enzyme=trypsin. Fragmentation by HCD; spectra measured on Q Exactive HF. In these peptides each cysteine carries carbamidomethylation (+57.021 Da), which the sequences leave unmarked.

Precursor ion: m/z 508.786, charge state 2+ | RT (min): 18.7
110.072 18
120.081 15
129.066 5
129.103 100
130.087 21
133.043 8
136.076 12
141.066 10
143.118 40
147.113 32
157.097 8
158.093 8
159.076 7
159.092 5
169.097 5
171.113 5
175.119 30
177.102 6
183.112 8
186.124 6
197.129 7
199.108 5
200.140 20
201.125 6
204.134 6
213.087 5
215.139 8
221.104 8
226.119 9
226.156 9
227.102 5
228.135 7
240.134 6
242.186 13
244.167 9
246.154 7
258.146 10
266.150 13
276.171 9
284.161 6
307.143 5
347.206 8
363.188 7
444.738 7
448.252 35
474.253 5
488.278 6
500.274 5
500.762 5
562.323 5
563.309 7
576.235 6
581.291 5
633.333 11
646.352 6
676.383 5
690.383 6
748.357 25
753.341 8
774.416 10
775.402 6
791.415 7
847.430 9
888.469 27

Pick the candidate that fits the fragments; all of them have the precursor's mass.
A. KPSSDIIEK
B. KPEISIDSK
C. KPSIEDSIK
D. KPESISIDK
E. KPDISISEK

E. b and y ions that find a matching peak: 5 for A, 5 for B, 5 for C, 5 for D and 8 for E.

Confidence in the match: near certain, 99%
Peak identities:
147.11  y1
363.19  y3
563.31  y5
676.38  y6
791.42  y7
888.47  y8
444.74  y8²⁺
226.16  b2
129.10  y1-H2O
130.09  y1-NH3
258.15  y2-H2O
500.27  p-NH3²⁺